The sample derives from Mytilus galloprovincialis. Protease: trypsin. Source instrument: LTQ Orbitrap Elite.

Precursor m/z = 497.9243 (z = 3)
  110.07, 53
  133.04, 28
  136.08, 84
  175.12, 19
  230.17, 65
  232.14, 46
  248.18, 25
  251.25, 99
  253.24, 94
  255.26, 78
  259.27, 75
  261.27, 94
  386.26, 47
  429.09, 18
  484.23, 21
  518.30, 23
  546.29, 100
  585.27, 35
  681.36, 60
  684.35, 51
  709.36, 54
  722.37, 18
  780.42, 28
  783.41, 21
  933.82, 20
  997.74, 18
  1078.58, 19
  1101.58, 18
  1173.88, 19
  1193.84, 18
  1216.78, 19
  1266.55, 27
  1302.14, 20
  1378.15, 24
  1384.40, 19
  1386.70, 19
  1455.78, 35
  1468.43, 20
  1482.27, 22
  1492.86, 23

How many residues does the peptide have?
The peptide is 11 residues long.

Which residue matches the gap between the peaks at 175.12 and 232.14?
The gap equals 57.02 and corresponds to glycine (G), which has a residue mass of 57.02.

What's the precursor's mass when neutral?
It comes to 1490.751 Da, via (m/z − 1.00728) × 3.

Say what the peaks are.
110.07 [immonium H], 133.04 [immonium C(cam)], 136.08 [immonium Y], 175.12 [y1], 230.17 [cleaved tag], 232.14 [y2], 386.26 [b2], 484.23 [y4], 518.30 [a3], 546.29 [b3], 585.27 [y5], 681.36 [a4], 684.35 [y6], 709.36 [b4], 783.41 [y7]

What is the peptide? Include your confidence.
(tmt)-GVC(cam)YVVTHDGR (0.99)

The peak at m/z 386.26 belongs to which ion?
The peak at m/z 386.26 is b2: the first 2 residues (GV), charge 1+.

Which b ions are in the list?
b2, b3 and b4.

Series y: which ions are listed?
y1, y2, y4, y5, y6 and y7.

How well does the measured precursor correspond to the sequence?
The calculated m/z is 497.9240, so the error is +0.5 ppm.